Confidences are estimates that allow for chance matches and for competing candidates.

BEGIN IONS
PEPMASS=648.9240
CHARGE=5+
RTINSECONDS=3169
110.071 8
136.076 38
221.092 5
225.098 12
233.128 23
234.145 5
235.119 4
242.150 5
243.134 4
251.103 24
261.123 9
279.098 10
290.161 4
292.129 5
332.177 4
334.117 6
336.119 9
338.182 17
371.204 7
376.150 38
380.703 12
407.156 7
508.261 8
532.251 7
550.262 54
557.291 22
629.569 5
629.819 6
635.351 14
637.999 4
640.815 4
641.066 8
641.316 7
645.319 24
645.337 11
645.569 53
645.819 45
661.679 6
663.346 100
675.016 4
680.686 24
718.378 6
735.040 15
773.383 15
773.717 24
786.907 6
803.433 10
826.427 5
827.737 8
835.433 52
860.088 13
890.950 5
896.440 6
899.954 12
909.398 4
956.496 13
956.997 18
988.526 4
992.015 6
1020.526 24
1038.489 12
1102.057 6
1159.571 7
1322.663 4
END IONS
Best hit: HSLPDLPYDYGALEPHINAQIM(+15.99)QLHHSK
Certainty: 99%
PTMs: oxidation on M22 | Bond coverage: 19 of 27 | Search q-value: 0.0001 | Source protein: Superoxide dismutase [Mn], mitochondrial (SOD2, P04179) | Location: 26-53 | Species: Homo sapiens | Measured neutral mass: 3239.584 Da | Order not shown by the fragments: H1-S2, P4-D5, N18-I21, M22-L24, S27-K28
Assignments: 110.07 (imm. H), 136.08 (imm. Y), 221.09 (YG internal), 225.10 (b2), 233.13 (PY-28 internal), 234.15 (y2), 235.12 (PH internal), 242.15 (QI internal), 243.13 (LE internal), 251.10 (YD-28 internal), 261.12 (PY internal), 279.10 (YD internal), 292.13 (YGA internal), 332.18 (b6^2), 336.12 (DYG internal), 338.18 (b3), 371.20 (y3), 376.15 (PYD internal), 380.70 (b7^2), 407.16 (DYGA internal), 508.26 (y4), 532.25 (b5-18), 550.26 (b5), 557.29 (y14^3), 635.35 (a6), 638.00 (y16^3), 645.32 (parent-18^5), 645.34 (b6-18), 661.68 (y17^3), 663.35 (b6), 680.69 (y18^3), 718.38 (y12^2), 735.04 (y19^3), 773.38 (y20^3), 773.72 (y20^3 M+1), 786.91 (y13^2), 803.43 (y14-64^2), 826.43 (y14-18^2), 827.74 (y21^3), 835.43 (y14^2), 860.09 (y22^3), 890.95 (y15-18^2), 896.44 (y7), 899.95 (y15^2), 956.50 (y16^2), 957.00 (y16^2 M+1), 988.53 (y18-64^2), 992.02 (y17^2), 1020.53 (y18^2), 1038.49 (b9), 1102.06 (y19^2), 1159.57 (y20^2), 1322.66 (y11)

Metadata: Sample from Homo sapiens. The study compares the proteomes of primary human blood monocyte-derived macrophages with the macrophage-like cell line models THP-1 and BLaER1. Cells were left untreated or stimulated with IFN-gamma or IL-4 for 6, 24 or 48 hours and analysed by label-free proteomics alongside metabolic assays. These runs are primary macrophages from one donor, IFN-gamma-stimulated or untreated at 48 hours. Proteins were cut into peptides with trypsin. Instrument: Orbitrap Exploris 480; fragmentation: HCD.